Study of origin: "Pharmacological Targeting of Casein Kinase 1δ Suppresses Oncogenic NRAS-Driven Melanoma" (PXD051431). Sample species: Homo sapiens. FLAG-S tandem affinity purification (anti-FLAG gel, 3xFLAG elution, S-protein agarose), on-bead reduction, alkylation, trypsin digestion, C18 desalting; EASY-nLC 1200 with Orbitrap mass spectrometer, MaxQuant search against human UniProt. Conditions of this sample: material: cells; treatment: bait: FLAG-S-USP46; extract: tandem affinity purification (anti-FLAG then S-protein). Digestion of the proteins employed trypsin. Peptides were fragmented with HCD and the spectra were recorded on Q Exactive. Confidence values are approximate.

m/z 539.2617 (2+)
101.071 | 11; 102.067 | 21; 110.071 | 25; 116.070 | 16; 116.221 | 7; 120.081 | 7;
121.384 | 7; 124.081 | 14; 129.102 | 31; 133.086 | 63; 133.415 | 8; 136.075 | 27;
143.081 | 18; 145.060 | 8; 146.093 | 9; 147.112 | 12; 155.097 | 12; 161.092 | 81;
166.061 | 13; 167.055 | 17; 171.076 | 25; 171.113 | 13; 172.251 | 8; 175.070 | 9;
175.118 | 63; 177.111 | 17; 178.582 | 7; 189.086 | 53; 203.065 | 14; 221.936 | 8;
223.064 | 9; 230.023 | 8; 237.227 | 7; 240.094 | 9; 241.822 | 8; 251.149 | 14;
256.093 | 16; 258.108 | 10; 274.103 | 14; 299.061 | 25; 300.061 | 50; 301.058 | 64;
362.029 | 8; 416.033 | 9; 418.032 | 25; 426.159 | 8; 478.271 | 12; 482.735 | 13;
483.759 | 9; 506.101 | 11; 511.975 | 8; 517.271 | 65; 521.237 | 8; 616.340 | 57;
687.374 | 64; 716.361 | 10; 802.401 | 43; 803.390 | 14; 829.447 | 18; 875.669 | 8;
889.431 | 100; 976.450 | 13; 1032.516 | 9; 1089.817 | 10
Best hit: TSSDAVNLDR 0.99
Mass error: -0.9 ppm
Explained intensity: 45%
Backbone bonds with an ion: 6 of 9
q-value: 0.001
Observed mass: 1076.509 Da
Peptide ends: one end was not made by the enzyme
Order not fixed by the main ion series: T1-S2, N7-D9
Peak labels: {"y8+": 889.431, "a2+": 161.092, "y4+": 517.271, "y6+": 687.374, "y1+": 175.118, "y5+": 616.340, "b2+": 189.086, "y7+": 802.401, "b2-H2O+": 171.076, "int(SDA-H2O)": 256.093, "int(SDA)": 274.103, "int(SD)": 203.065, "int(AV)": 171.113, "b3-H2O+": 258.108, "int(SS)": 175.070}